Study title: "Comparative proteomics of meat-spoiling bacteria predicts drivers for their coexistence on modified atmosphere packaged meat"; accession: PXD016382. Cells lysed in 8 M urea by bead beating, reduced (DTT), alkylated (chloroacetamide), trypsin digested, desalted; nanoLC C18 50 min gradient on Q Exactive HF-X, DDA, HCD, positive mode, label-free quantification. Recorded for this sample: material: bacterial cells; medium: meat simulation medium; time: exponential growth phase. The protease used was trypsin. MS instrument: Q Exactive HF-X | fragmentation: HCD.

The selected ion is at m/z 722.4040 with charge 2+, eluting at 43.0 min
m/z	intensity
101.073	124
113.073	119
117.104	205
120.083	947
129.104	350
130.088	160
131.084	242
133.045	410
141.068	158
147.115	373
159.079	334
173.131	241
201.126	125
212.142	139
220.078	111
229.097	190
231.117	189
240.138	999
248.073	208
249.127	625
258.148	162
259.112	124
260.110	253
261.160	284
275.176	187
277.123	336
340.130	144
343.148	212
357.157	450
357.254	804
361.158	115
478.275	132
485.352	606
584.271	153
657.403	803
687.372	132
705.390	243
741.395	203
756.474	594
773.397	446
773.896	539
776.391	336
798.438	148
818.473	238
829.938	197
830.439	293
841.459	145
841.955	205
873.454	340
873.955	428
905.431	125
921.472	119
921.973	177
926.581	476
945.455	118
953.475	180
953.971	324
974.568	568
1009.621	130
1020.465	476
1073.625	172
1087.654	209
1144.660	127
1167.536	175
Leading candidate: NNQIGVIGTEGTIK, 0.90
Modifications: none
Formula: C61H106N18O22
Calculated monoisotopic mass: 1442.7729 Da
Explained intensity: 17%
Bond coverage: 6 of 13
Observed mass: 1442.793 Da
Annotation: 101.073 = imm(Q) | 129.104 = y1-H2O | 130.088 = y1-NH3 | 147.115 = y1 | 229.097 = b2 | 340.130 = b3-NH3 | 357.157 = b3 | 687.372 = y7-H2O | 705.390 = y7 | 818.473 = y8 | 974.568 = y10 | 1087.654 = y11
Probably co-isolated: GTVC[Carbamidomethyl]SLGDNDAM[Oxidation]GLVGDKPLK, 3+, precursor 721.70. Ions: 159.079 = b2 | 258.148 = b3 | 357.254 = y3 | 485.352 = y4 | 657.403 = y6 | 756.474 = y7 | 926.581 = y9 | 1073.625 = y10 | 1144.660 = y11